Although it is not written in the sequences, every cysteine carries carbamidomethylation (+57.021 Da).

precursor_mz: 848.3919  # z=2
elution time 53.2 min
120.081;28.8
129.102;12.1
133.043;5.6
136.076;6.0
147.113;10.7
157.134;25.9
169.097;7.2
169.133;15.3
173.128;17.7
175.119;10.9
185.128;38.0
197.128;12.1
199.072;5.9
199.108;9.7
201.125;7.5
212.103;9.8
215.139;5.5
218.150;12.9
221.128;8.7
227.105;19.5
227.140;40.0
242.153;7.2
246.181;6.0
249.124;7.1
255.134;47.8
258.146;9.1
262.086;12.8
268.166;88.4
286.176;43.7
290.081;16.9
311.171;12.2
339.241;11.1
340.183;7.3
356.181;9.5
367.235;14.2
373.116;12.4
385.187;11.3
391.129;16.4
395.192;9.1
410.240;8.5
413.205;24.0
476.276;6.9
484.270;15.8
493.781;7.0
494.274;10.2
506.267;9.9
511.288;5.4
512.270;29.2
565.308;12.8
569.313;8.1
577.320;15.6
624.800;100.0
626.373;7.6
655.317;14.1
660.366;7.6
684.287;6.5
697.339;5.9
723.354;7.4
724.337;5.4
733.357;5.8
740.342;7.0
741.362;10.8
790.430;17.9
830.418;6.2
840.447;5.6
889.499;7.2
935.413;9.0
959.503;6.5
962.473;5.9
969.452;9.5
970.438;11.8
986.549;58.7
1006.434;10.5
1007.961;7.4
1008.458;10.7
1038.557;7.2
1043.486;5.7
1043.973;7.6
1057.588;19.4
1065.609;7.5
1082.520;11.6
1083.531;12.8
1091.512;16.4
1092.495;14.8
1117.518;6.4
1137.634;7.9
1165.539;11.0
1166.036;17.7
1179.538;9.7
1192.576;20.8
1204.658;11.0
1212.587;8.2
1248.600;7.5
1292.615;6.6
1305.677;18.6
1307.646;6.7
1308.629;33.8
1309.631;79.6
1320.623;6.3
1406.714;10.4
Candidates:
1) CETLTEEDLVDLMK [90%]
Mods: only the fixed ones
Calculated mass: 1694.7743 Da
Matched intensity: 11%
Bond coverage: 7 of 13
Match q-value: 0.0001
Source protein: Carbonyl reductase (NADPH) (CBR3, Q0VC97)
Residues: 160-173
Measured neutral mass: 1694.769 Da
Assigned peaks:
| m/z | ion |
|---|---|
| 147.113 | y1 |
| 506.267 | y4 |
| 962.473 | y8 |
| 1091.512 | y9 |
| 1192.576 | y10 |
| 1305.677 | y11 |
| 1406.714 | y12 |
| 290.081 | b2 |
| 391.129 | b3 |
| 129.102 | y1-H2O |
| 373.116 | b3-H2O |
| 133.043 | a1 |
| 262.086 | a2 |
Likely co-fragmented peptide: GGPPFAFVEFEDPRDAEDAVYGR (3+, m/z 847.73): y1 175.119, b3 212.103, y4 494.274, y5 565.308, y11 1248.600

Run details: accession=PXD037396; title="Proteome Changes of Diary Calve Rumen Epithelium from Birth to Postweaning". Taxon: Bos taurus. The study follows how the rumen epithelium of dairy calves changes in protein make-up from birth to after weaning. Male Holstein calves were sampled at day 0, 30, 60 and 90 of age, five per age. Their rumen epithelium was profiled by label-free shotgun proteomics. The sample: strain: Holstein; material: rumen epithelium. Proteolysis was carried out with trypsin. The peptide ions were fragmented by HCD; the mass spectrometer was Q Exactive HF.